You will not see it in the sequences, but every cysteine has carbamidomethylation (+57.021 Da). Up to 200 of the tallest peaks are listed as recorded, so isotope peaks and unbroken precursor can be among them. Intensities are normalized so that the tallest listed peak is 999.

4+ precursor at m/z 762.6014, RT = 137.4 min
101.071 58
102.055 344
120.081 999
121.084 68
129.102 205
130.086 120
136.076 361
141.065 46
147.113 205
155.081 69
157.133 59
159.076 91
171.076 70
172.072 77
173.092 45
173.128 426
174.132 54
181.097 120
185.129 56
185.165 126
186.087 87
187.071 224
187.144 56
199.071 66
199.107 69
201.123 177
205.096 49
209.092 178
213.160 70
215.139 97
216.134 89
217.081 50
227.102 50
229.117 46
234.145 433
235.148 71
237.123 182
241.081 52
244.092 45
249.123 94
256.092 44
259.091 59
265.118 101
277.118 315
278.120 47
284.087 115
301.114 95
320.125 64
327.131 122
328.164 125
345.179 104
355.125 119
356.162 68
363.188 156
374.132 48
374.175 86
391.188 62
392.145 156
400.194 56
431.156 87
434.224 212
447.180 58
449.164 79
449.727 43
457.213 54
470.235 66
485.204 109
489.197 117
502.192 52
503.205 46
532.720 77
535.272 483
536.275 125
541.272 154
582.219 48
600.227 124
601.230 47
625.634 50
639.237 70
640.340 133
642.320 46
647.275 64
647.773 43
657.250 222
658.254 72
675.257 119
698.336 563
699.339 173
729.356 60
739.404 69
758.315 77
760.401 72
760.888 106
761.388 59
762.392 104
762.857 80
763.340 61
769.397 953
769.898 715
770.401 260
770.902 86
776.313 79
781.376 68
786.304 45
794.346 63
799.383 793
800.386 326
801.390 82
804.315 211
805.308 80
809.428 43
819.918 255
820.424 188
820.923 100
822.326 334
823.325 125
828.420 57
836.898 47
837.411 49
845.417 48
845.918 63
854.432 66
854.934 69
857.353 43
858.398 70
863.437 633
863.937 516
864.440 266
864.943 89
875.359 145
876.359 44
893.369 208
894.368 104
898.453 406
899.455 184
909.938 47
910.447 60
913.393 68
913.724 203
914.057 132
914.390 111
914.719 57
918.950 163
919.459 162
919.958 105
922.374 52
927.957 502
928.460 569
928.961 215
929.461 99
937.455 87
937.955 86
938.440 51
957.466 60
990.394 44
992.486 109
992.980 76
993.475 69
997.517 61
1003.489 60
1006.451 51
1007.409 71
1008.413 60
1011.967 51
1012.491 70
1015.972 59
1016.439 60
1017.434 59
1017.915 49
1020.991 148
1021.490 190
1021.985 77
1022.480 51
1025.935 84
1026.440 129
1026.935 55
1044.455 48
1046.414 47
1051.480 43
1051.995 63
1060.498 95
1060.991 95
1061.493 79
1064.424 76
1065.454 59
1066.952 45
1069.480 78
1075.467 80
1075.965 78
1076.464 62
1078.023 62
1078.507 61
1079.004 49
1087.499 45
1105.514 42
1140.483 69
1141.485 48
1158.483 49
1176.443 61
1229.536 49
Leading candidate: EPFEDGFANGEESTPTRDAVVTYTAESK
Chance of being right: 99%
Mods: none | Formula: C131H195N33O51 | Error: +2.8 ppm | Explained intensity: 77% | Backbone bonds with an ion: 20 of 27 | Protein: Solute carrier family 12 member 2 (SLC12A2, P55011) | Position in protein: 253-280 | Protein's organism: Homo sapiens | Observed mass: 3046.376 Da
Ion assignments: 102.055: a1 | 120.081: F immonium | 121.084: F immonium M+1 | 129.102: y1-H2O | 130.086: y1-NH3 | 136.076: Y immonium | 147.113: y1 | 159.076: internal GE-CO | 172.072: internal NG | 173.092: y3-H2O++ | 173.128: internal VT-CO | 174.132: internal VT-CO M+1 | 186.087: internal AN | 187.071: internal GE | 199.071: internal ES-H2O | 199.107: a2 | 201.123: internal VT | 205.096: internal GF | 209.092: b2-H2O | 216.134: y2-H2O | 217.081: internal ES | 227.102: b2 | 234.145: y2 | 235.148: y2 M+1 | 237.123: internal TY-CO | 241.081: internal EE-H2O | 249.123: internal FE-CO | 259.091: internal EE | 265.118: internal TY | 277.118: internal FE | 278.120: internal FE M+1 | 301.114: internal NGE | 320.125: internal DGF | 345.179: y3-H2O | 356.162: b3-H2O | 363.188: y3 | 374.132: internal FED-H2O | 374.175: b3 | 391.188: y7-H2O++ | 392.145: internal FED | 400.194: y7++ | 434.224: y4 | 449.164: internal FEDG | 449.727: y8++ | 470.235: internal PTRD | 485.204: b4-H2O | 489.197: internal PFED | 535.272: y5 | 536.275: y5 M+1 | 541.272: internal PTRDA | 600.227: b5-H2O | 601.230: b5-H2O M+1 | 640.340: internal PTRDAV | 657.250: b6-H2O | 658.254: b6-H2O M+1 | 675.257: b6 | 698.336: y6 | 699.339: y6 M+1 | 760.888: y14-NH3++ | 761.388: y14-NH3++ M+1 | 769.397: y14++ | 769.898: y14++ M+1 | 770.401: y14++ M+2 | 770.902: y14++ M+3 | 781.376: y7-H2O | 799.383: y7 | 800.386: y7 M+1 | 801.390: y7 M+2 | 804.315: b7-H2O | 819.918: y15++ | 820.424: y15++ M+1 | 820.923: y15++ M+2 | 822.326: b7 | 823.325: b7 M+1 | 854.432: y16-H2O++ | 854.934: y16-H2O++ M+1 | 863.437: y16++ | 863.937: y16++ M+1 | 864.440: y16++ M+2 | 864.943: y16++ M+3 | 875.359: b8-H2O | 876.359: b8-H2O M+1 | 893.369: b8 | 894.368: b8 M+1 | 898.453: y8 | 899.455: y8 M+1 | 918.950: y17-H2O++ | 919.459: y17-H2O++ M+1 | 919.958: y17-H2O++ M+2 | 927.957: y17++ | 928.460: y17++ M+1 | 928.961: y17++ M+2 | 929.461: y17++ M+3 | 990.394: b9-NH3 | 992.486: y18++ | 992.980: y18++ M+1 | 993.475: y18++ M+2 | 997.517: y9 | 1007.409: b9 | 1008.413: b9 M+1 | 1020.991: y19++ | 1021.490: y19++ M+1 | 1021.985: y19++ M+2 | 1022.480: y19++ M+3 | 1025.935: b19++ | 1026.440: b19++ M+1 | 1026.935: b19++ M+2 | 1046.414: b10-H2O | 1064.424: b10 | 1066.952: b20-NH3++ | 1075.467: b20++ | 1075.965: b20++ M+1 | 1076.464: b20++ M+2 | 1176.443: b11-NH3

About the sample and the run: Derived from Homo sapiens. Recorded for this sample: material: colorectal tissue, microdissected cells (FFPE); clinical group: adenoma. Protease: trypsin. Fragmentation method: HCD.